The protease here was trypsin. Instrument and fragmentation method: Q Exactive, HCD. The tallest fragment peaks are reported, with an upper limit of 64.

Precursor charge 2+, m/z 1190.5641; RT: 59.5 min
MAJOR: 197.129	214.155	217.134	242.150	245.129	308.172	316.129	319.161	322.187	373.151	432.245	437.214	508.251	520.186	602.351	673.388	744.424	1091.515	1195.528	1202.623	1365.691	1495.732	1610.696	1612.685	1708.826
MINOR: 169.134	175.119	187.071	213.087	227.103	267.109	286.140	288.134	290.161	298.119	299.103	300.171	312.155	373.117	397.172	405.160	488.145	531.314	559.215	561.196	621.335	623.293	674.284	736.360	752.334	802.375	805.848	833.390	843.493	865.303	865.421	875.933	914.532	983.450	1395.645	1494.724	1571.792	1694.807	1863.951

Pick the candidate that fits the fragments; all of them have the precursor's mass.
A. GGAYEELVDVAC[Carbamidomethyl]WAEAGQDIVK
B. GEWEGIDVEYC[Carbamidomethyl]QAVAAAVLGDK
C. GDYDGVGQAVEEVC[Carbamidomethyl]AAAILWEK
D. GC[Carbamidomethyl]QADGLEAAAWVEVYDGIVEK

Choice B (GEWEGIDVEYC[Carbamidomethyl]QAVAAAVLGDK). Per candidate, the matched b and y ions number 1 for A, 15 for B, 0 for C and 0 for D.

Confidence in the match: 99%
Assigned peaks:
187.071  b2
242.150  internal-AVA
286.140  internal-GID
319.161  y3
373.151  b3
432.245  y4
531.314  y5
559.215  b5
602.351  y6
673.388  y7
744.424  y8
843.493  y9
914.532  y10
1202.623  y12
1365.691  y13
1494.724  y14
1495.732  y14 isotope
1708.826  y16